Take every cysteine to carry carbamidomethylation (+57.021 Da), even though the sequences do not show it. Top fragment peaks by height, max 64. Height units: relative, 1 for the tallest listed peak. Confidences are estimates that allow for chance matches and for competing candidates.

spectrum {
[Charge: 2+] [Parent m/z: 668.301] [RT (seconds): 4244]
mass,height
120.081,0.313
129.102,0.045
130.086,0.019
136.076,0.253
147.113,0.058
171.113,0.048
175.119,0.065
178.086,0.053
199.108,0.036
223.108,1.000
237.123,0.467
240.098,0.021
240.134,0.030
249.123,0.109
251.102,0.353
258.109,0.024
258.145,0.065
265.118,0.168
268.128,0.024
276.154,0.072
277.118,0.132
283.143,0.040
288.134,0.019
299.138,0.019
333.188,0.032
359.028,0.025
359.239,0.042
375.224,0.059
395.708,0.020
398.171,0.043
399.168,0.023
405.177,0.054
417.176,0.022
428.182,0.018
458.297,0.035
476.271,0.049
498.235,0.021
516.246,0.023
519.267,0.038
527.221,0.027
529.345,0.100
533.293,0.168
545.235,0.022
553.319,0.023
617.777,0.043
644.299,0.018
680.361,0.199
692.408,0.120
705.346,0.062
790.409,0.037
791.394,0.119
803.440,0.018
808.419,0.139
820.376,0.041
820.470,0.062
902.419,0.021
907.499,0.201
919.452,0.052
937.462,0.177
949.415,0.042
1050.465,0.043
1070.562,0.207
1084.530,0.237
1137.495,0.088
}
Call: TPSTEDWWTGR, probability 90%
Elemental formula: C59H82N16O20
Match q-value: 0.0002
Protein match: Amphiphysin (A0A0F7SMS8)
Residues the ladder does not order: T9-G10
Matched peaks: a2 at 171.113, y1 at 175.119, b2 at 199.108, a3 at 258.145, b3-H2O at 268.128, y3 at 333.188, y4 at 519.267, y10++ at 617.777, y5 at 705.346, y6 at 820.376, y7 at 949.415, y8 at 1050.465, y9 at 1137.495
Apparently also in the isolation window: SYFEQFGTVEK [z=2] - y1 at 147.113, b2 at 251.102, y2 at 276.154, y3 at 375.224, b3 at 398.171, y4 at 476.271, y5 at 533.293, y6 at 680.361, y7 at 808.419, y8 at 937.462, y9 at 1084.530

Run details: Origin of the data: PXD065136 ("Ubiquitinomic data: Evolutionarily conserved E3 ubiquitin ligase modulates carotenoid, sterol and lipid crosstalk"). Derived from Phaffia rhodozyma. The proteins were cleaved with trypsin. Instrument used: Q Exactive HF-X. Fragmentation used: HCD.